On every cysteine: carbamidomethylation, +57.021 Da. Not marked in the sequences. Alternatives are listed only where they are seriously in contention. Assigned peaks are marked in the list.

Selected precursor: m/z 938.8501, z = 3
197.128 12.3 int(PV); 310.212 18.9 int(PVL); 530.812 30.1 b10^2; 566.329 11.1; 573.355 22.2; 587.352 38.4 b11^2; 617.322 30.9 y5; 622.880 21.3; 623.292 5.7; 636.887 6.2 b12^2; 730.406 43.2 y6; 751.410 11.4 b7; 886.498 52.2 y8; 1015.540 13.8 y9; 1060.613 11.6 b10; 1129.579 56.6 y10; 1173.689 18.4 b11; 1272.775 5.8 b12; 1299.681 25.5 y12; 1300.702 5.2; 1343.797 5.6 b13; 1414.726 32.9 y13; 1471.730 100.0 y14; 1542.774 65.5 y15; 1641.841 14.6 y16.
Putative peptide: SIGHDLKPVLIVAGN[Deamidated]GLNEGVIAELER
Probability: 0.90
Modifications: deamidation on N15 | Molecular formula: C124H208N34O40 | Theoretical neutral mass: 2813.5287 Da | Share of listed intensity explained: 90% | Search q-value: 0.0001 | From protein: RNA binding protein (PP_4720, Q88DU9) | Location: 13-39 | Precursor neutral mass: 2813.528 Da

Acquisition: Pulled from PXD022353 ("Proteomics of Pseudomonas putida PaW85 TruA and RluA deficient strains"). Species sampled: Pseudomonas putida KT2440. Proteolytic enzyme: trypsin. Analysis was carried out on LTQ Orbitrap XL.